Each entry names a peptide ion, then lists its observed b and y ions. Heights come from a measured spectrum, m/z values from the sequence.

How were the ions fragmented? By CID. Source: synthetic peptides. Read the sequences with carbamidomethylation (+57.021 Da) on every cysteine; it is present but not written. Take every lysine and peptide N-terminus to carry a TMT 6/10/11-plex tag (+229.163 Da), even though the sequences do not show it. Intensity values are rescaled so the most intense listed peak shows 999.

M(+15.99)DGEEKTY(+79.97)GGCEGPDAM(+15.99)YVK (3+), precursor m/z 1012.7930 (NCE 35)
376.276 (200) y1
377.206 (50) b1
428.744 (280) y5(2+)
475.344 (100) y2
492.233 (280) b2
534.784 (10) y7(2+)
549.254 (20) b3
563.294 (20) y8(2+)
582.802 (40) b6(2+)
627.815 (20) y9(2+)
633.326 (30) b7(2+)
638.407 (150) y3
678.297 (70) b4
754.841 (60) b8(2+)
764.852 (10) y12(2+)
783.352 (50) b9(2+)
785.443 (70) y4
807.339 (90) b5
811.862 (50) b10(2+)
856.480 (529) y5
886.367 (30) y13(2+)
891.878 (70) b11(2+)
936.891 (30) y14(2+)
956.399 (559) b12(2+)
971.507 (160) y6
1033.436 (40) b14(2+)
1068.560 (140) y7
1090.950 (999) b15(2+)
1115.520 (120) y15(2+)
1125.581 (340) y8
1126.468 (260) b16(2+)
1164.597 (30) b6
1180.041 (40) y16(2+)
1199.986 (70) b17(2+)
1244.562 (20) y17(2+)
1254.624 (40) y9
1265.645 (30) b7
1273.073 (899) y18(2+)
1281.517 (70) b18(2+)
1331.052 (170) b19(2+)
1414.654 (30) y10
1471.676 (40) y11
1508.674 (10) b8
1528.697 (50) y12
1771.727 (20) y13
1872.775 (20) y14

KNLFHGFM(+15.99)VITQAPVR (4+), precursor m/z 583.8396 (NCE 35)
336.195 (20) y6(2+)
366.899 (20) b5(3+)
371.240 (80) y3
385.906 (80) b6(3+)
434.929 (140) b7(3+)
442.277 (130) y4
481.315 (30) b4(2+)
483.941 (949) b8(3+)
515.789 (30) y9(2+)
516.964 (999) b9(3+)
549.845 (310) b5(2+)
554.658 (380) b10(3+)
570.336 (160) y5
578.356 (20) b6(2+)
588.341 (20) b11(3+)
589.324 (10) y10(2+)
617.834 (10) y11(2+)
631.027 (40) b12(3+)
651.890 (80) b7(2+)
654.706 (130) b13(3+)
671.383 (430) y6
725.407 (70) b8(2+)
774.942 (80) b9(2+)
784.468 (150) y7
831.484 (50) b10(2+)
873.461 (10) y15(2+)
882.008 (10) b11(2+)
883.536 (80) y8
1030.571 (20) y9

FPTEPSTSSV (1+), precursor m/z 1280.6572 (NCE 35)
377.239 (120) b1
474.291 (20) b2
575.339 (100) b3
577.283 (350) y6
704.382 (999) b4
706.325 (30) y7
801.434 (30) b5
888.466 (100) b6
904.426 (729) y9
989.514 (150) b7
1076.546 (220) b8
1163.578 (190) b9

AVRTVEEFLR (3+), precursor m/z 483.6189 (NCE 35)
175.119 (260) y1
278.692 (170) b3(2+)
288.203 (150) y2
301.207 (60) b1
329.216 (40) b4(2+)
347.182 (60) y5(2+)
378.750 (50) b5(2+)
396.716 (30) y6(2+)
400.276 (110) b2
435.271 (280) y3
443.271 (290) b6(2+)
447.240 (10) y7(2+)
507.793 (490) b7(2+)
525.291 (20) y8(2+)
556.377 (20) b3
564.314 (340) y4
574.825 (50) y9(2+)
581.327 (669) b8(2+)
637.869 (999) b9(2+)
693.357 (270) y5
792.425 (110) y6
893.473 (130) y7
1014.578 (20) b7
1161.646 (50) b8